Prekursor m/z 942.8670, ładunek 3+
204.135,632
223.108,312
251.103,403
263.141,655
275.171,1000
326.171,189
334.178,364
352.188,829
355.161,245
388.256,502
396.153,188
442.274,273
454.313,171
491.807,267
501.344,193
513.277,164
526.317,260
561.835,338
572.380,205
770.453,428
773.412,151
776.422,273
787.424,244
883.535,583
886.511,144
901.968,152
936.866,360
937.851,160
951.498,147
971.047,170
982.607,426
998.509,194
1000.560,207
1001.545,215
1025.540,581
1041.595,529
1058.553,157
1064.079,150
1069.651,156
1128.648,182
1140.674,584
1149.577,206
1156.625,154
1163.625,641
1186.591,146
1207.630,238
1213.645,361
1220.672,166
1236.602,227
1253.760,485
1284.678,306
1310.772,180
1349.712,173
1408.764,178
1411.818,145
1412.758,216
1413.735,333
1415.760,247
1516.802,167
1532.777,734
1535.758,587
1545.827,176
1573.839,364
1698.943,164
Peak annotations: y2 +GK = 204.135, y3 +A = 275.171, y4 +I = 388.256, y5 +L = 501.344, y6 +A = 572.380, y8 +WQ = 886.511, y9 +N = 1000.560, y10 +K = 1128.648, y13 +GTE = 1415.760, y14 +T = 1516.802, y15 +G = 1573.839, y15++ = 787.424, b4 = 454.313, b8 = 770.453, b9 +L = 883.535, b9++ = 442.274, b10 +V = 982.607, b10++ = 491.807, b11 +S = 1069.651, b12 +A = 1140.674, b13 +L = 1253.760, b14 +G = 1310.772, b15 +T = 1411.818, b18 +GTE = 1698.943, b20++ +KN = 971.047, b21++ +W = 1064.079, b23++ +QA = 1163.625, b11-H2O++ = 526.317, b12-H2O++ = 561.835, precursor-H2O+++ = 936.866
Likeliest peptide: RVVVTGTGLVSALGTGTEKNWQALIAGK (0.99)
PTMs: none; Elemental formula: C125H212N36O38; Calculated mass: 2825.5763 Da; Precursor mass error: +1.0 ppm; Explained intensity: 49%; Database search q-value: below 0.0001; From protein: 3-oxoacyl-[acyl-carrier-protein] synthase 2 (fabF, Q1D343); Position in protein: 5-32; Protein's organism: Myxococcus xanthus; Precursor neutral mass: 2825.579 Da

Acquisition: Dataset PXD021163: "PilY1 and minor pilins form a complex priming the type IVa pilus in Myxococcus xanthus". The sample originates from Myxococcus xanthus DK 1622. Sample details: strain: DK1622 derivative. Digest: trypsin. For these measurements the instrument was Q Exactive.